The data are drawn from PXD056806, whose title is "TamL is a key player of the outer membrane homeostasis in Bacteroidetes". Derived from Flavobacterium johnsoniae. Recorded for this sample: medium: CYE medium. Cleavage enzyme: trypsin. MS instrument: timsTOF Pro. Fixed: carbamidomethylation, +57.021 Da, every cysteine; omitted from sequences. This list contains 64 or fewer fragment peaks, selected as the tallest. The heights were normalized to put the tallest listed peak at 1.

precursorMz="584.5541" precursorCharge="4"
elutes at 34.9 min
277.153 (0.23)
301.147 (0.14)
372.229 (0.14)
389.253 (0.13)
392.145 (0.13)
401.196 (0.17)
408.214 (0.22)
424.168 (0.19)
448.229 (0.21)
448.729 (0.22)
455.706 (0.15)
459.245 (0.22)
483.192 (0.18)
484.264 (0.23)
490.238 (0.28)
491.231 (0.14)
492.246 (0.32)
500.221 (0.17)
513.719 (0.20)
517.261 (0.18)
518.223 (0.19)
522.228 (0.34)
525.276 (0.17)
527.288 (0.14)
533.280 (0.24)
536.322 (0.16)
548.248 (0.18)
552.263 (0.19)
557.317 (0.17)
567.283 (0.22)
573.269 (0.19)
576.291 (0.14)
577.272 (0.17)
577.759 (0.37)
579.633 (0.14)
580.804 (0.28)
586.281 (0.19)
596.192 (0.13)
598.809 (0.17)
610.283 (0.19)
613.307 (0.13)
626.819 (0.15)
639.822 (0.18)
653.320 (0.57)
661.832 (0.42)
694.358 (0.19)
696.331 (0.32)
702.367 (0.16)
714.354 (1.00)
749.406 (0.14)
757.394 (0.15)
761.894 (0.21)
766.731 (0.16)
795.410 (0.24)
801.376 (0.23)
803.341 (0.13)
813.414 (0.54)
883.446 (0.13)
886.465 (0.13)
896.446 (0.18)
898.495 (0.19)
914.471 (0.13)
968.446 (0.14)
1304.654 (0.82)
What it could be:
1) INRNDTVTVQEVATGKTETMK	good, 90%
Monoisotopic mass: 2334.1849 Da; Precursor mass error: +1.0 ppm; Cleavages seen: 7 of 20; Source protein: Protein translocase subunit SecA (secA, A0A1M5JL05); Protein's organism: Flavobacterium johnsoniae
Identified fragments:
714.35,b6
1304.65,y12-H2O
653.32,y12-NH3++
813.41,b7
661.83,y12++
696.33,b6-H2O
490.24,y4-H2O
795.41,b7-H2O
533.28,y10++
448.73,b8-H2O++
448.23,y8++
761.89,y14++
896.45,b8-H2O
500.22,int NRND
702.37,y13-H2O++
626.82,b11-H2O++
613.31,b5
914.47,b8